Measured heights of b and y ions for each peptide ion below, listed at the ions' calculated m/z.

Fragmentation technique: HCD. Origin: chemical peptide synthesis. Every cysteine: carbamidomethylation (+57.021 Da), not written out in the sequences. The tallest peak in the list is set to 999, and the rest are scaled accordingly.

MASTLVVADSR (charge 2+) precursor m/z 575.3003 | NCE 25
175.119   15 [y1] / 203.085   321 [b2] / 262.151   236 [y2] / 274.145   2 [y5++] / 290.117   107 [b3] / 323.680   4 [y6++]
377.178   100 [y3] / 380.222   14 [y7++] / 391.165   55 [b4] / 430.745   8 [y8++] / 448.215   305 [y4] / 474.261   20 [y9++]
504.249   149 [b5] / 509.780   4 [y10++] / 547.283   750 [y5] / 603.317   99 [b6] / 646.352   999 [y6] / 702.385   31 [b7]
759.436   345 [y7] / 773.423   7 [b8] / 860.484   189 [y8] / 888.450   8 [b9] / 947.516   499 [y9] / 1018.553   134 [y10]

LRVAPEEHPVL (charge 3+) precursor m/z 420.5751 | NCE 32
132.102   337 [y1] / 135.600   3 [b2++] / 185.134   24 [b3++] / 220.653   42 [b4++] / 231.170   41 [y2] / 269.179   82 [b5++]
270.192   329 [b2] / 328.223   216 [y3] / 333.700   13 [b6++] / 369.261   404 [b3] / 398.222   18 [b7++] / 410.714   56 [y7++]
440.298   999 [b4] / 465.282   35 [y4] / 466.751   676 [b8++] / 515.277   175 [b9++] / 537.351   8 [b5] / 564.812   66 [b10++]
573.817   3 [y10++] / 594.325   41 [y5] / 666.393   90 [b6] / 723.367   49 [y6] / 795.436   349 [b7] / 820.420   57 [y7]
932.495   163 [b8]